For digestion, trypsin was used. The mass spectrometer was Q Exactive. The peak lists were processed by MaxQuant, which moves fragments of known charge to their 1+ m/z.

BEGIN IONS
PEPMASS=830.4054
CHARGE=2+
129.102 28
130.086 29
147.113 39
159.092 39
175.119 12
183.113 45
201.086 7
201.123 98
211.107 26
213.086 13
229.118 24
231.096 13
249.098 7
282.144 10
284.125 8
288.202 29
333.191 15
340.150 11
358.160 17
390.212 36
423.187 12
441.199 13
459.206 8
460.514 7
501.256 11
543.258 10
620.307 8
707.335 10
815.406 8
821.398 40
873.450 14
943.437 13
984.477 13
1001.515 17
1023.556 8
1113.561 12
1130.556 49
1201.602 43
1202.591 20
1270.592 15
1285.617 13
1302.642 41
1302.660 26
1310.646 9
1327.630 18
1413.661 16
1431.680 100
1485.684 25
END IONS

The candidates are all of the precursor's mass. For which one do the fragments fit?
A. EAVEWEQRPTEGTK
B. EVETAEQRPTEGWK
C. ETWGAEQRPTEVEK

B, peptide EVETAEQRPTEGWK. Tally of matched b and y ions: 2 for A, 17 for B and 2 for C.

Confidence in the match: 0.99
Marked peaks: 147.11 [y1] | 333.19 [y2] | 390.21 [y3] | 620.31 [y5] | 873.45 [y7] | 1001.52 [y8] | 501.26 [y8++] | 1130.56 [y9] | 1201.60 [y10] | 1302.64 [y11] | 1431.68 [y12] | 229.12 [b2] | 358.16 [b3] | 459.21 [b4] | 943.44 [b8] | 1270.59 [b11] | 1327.63 [b12] | 129.10 [y1-H2O] | 130.09 [y1-NH3] | 984.48 [y8-NH3] | 1285.62 [y11-NH3] | 1413.66 [y12-H2O] | 707.34 [y12-H2O++] | 211.11 [b2-H2O] | 340.15 [b3-H2O] | 441.20 [b4-H2O] | 201.12 [a2] | 821.40 [precursor-H2O++] | 201.09 [int AE] | 213.09 [int ET-H2O] | 231.10 [int ET] | 159.09 [immonium W]